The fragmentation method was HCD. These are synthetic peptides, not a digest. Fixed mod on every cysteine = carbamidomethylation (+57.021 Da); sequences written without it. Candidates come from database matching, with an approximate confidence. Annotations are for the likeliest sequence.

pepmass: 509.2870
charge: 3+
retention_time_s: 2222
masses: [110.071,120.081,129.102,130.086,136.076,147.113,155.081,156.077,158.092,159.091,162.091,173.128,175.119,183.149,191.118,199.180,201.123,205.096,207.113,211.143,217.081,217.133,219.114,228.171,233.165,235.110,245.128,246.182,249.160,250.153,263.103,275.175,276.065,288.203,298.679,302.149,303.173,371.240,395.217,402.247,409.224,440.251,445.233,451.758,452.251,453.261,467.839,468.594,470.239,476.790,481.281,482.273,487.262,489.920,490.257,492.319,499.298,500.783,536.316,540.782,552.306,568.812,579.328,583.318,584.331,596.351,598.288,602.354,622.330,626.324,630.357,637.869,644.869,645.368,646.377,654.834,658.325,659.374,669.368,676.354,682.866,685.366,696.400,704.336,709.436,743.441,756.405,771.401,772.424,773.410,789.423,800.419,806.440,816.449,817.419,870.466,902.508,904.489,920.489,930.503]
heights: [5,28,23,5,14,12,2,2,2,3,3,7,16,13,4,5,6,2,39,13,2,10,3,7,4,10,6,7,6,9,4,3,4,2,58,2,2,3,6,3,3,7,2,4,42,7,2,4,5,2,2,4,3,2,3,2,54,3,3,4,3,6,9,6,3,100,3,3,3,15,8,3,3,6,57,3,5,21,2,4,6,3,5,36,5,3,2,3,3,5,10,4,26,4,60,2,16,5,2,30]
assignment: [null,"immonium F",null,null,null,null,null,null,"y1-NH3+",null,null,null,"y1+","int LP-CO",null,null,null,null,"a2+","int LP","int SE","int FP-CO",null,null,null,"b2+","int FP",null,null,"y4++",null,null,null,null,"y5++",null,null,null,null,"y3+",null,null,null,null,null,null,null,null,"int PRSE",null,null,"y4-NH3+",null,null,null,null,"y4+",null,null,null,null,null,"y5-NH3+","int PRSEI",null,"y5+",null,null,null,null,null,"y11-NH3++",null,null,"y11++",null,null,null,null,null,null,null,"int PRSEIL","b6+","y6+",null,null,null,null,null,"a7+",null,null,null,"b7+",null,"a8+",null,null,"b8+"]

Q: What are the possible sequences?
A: SFPRSEILPPINR (0.99)

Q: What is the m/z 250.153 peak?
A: At m/z 250.153: y4++, corresponding to the last 4 residues (PINR), charge 2+.

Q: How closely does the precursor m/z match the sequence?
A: Error -1.4 ppm vs. calculated m/z 509.2877.